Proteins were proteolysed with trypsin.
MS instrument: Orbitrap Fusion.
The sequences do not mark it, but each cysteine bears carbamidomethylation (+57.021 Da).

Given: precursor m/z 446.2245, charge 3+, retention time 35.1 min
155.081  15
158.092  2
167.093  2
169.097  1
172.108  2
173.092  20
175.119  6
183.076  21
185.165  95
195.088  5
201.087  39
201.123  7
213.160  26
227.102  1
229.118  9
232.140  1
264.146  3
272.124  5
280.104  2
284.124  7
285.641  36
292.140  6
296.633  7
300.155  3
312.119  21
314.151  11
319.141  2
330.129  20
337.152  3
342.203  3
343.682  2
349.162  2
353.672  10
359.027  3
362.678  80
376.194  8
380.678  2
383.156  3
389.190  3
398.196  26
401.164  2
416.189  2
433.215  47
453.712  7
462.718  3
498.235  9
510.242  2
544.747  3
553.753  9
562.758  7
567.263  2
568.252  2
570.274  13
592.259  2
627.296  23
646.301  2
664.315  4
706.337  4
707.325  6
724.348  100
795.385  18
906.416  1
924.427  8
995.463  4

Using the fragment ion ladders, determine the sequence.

The precursor at m/z 446.2245 with charge 3+ has a neutral mass of 1335.652 Da.

y-ion ladder, read starting at the C-terminus, from H2O plus a proton (19.018):
y1 175.119: +156.101 = R
y2 232.140: +57.021 = G
y4 376.194: +144.054 = a gap consistent with G + S
y5 433.215: +57.021 = G
y6 570.274: +137.059 = H
y7 627.296: +57.022 = G
y8 724.348: +97.052 = P
y9 795.385: +71.037 = A
y10 924.427: +129.042 = E
y11 995.463: +71.036 = A
The whole peptide (MH+) lies 341.20 above the last y ion, matching a stretch that the mass alone does not identify

The b series is read from the N-terminus and starts from a proton (1.007):
b2 213.160: +212.153 = a gap consistent with L/I + V
b3 342.203: +129.043 = E

Sequence with mass gaps: [gap 212.153]EAEAPGHG[gap 144.054]GR.

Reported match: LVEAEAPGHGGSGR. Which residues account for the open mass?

Gap 212.153 -> LV (212.152)
Gap 144.054 -> GS (144.053)
Peptide mass: 1335.653 Da (calculated).

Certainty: secure
What each peak is:
175.119 → y1
232.140 → y2
376.194 → y4
433.215 → y5
570.274 → y6
285.641 → y6++
627.296 → y7
314.151 → y7++
724.348 → y8
362.678 → y8++
795.385 → y9
398.196 → y9++
924.427 → y10
462.718 → y10++
995.463 → y11
498.235 → y11++
562.758 → y12++
213.160 → b2
342.203 → b3
158.092 → y1-NH3
416.189 → y5-NH3
706.337 → y8-H2O
707.325 → y8-NH3
353.672 → y8-H2O++
389.190 → y9-H2O++
906.416 → y10-H2O
453.712 → y10-H2O++
553.753 → y12-H2O++
185.165 → a2
155.081 → internal PG
167.093 → internal GH-CO
169.097 → internal AP
173.092 → internal EA-CO
183.076 → internal EA-H2O
195.088 → internal GH
201.087 → internal EA
201.123 → internal VE-CO
229.118 → internal VE
272.124 → internal AEA
292.140 → internal PGH
300.155 → internal VEA
312.119 → internal EAE-H2O
330.129 → internal EAE
349.162 → internal PGHG
401.164 → internal EAEA